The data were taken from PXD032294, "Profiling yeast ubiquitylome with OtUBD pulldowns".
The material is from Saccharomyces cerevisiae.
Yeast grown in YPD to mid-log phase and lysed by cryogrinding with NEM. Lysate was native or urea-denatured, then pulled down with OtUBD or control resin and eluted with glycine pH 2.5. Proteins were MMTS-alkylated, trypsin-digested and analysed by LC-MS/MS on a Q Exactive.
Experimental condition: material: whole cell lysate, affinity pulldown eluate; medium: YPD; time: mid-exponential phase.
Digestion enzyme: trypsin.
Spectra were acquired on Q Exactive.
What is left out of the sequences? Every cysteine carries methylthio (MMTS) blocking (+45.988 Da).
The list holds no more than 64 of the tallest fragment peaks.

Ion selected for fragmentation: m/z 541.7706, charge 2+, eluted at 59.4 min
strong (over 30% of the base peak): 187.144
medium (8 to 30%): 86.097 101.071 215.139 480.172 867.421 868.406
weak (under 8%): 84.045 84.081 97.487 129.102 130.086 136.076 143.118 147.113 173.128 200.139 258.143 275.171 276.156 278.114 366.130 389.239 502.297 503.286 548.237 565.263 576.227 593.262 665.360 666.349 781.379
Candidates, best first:
1. TIRSMESMK - medium
Neutral mass: 1081.527 Da
Assignments:
187.144 a2
868.406 y7
86.097 imm(L/I)
215.139 b2
84.081 imm(K-17)
129.102 y1-18
147.113 y1
130.086 y1-17
84.045 imm(E-18)